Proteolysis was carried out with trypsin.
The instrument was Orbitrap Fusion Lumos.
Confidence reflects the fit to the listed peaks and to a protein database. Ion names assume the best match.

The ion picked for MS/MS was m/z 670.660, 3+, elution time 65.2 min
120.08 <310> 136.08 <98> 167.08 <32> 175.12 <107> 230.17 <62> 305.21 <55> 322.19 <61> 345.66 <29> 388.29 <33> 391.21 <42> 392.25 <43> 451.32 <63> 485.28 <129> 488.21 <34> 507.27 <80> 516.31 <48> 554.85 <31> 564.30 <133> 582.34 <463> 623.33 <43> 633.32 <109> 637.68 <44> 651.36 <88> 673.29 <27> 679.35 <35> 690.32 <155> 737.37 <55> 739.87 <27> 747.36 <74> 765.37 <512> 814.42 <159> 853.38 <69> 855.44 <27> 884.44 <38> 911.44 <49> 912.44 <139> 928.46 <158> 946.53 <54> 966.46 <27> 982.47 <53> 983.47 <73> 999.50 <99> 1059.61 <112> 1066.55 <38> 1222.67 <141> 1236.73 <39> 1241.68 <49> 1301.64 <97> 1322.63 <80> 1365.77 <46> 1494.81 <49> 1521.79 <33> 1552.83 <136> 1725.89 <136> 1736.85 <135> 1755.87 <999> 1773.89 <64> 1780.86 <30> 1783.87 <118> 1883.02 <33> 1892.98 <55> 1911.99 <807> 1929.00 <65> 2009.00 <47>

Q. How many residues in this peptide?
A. 14 amino acid residues.

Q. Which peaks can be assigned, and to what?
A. 175.12 (y1); 322.19 (y2); 946.53 (b6); 1059.61 (b7); 1222.67 (b8); 1521.79 (b11); 391.21 (y3-H3PO4); 690.32 (y6-H3PO4); 345.66 (y6-H3PO4++); 853.38 (y7-H3PO4); 966.46 (y8-H3PO4); 1322.63 (y12-H3PO4); 739.87 (y13-H3PO4++); 651.36 (b9-H2O++); 120.08 (F immonium); 136.08 (Y immonium); 305.21 (cleaved tag)

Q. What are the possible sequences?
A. (tmtpro)-ERPTSAIYPSDS(ph)FR
Match probability: 90%
Lower-ranked matches: (tmtpro)-ERPTSAIYPS(ph)DSFR, probability 5%

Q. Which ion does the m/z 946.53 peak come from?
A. What appears at m/z 946.53 is b6, namely the first 6 residues (ERPTSA), charge 1+.

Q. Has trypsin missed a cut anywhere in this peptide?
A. None.

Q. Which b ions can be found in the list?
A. b6, b7, b8 and b11.